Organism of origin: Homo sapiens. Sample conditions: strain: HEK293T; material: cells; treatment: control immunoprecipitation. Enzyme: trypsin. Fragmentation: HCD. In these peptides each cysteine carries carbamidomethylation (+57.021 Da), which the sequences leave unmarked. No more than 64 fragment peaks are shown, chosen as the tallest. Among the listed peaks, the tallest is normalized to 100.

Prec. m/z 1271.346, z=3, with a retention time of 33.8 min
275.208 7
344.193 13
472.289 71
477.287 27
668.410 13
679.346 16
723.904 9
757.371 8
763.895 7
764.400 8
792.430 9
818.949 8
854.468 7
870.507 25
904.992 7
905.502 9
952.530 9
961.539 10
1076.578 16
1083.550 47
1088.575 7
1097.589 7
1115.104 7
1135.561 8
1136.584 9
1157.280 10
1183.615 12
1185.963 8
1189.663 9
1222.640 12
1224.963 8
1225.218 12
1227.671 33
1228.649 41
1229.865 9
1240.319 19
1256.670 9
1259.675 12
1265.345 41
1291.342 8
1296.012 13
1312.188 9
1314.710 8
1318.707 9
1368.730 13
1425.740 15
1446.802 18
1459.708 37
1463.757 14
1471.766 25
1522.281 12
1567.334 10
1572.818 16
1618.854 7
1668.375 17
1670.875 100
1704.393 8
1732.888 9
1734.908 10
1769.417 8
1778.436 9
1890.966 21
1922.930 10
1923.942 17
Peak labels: 275.208: y2 +KK, 477.287: y4 +AM, 679.346: y6 +SD, 792.430: y7 +I, 1076.578: y10 +GNI, 1189.663: y11 +I, 1318.707: y12 +E, 1446.802: y13 +K, 723.904: y13++, 1618.854: y15 +GD, 1732.888: y16 +N, 1890.966: y18 +SA, 1088.575: y21++ +ATI, 1471.766: y28++, 1522.281: y29++ +T, 1572.818: y30++ +T, 1670.875: y32++ +PV, 1734.908: y33++ +K, 1778.436: y34++ +S, 1185.963: y34+++, 344.193: b3 +KQS, 472.289: b4 +K, 668.410: b6 +PV, 870.507: b8 +TT, 818.949: b15++, 854.468: b16++ +A, 904.992: b17++ +T, 961.539: b18++ +I, 1097.589: b21++ +SAN, 1183.615: b23++ +GD, 1312.188: b25++ +KE, 1368.730: b26++ +I, 1567.334: b30++, 1668.375: b32++ +SD, 1769.417: b34++ +AM, 1228.649: y24-H2O++, 952.530: b18-H2O++, 1265.345: prec-H2O+++
Assignment: KQSKPVTTPEEIAQVATISANGDKEIGNIISDAMKK
How sure: 99%
Alternative assignments: none found
Mods: none | Molecular formula: C163H279N45O57S | Theoretical neutral mass: 3811.0037 Da | Bonds covered: 20 of 35 | Taxon: Homo sapiens | Precursor neutral mass: 3811.016 Da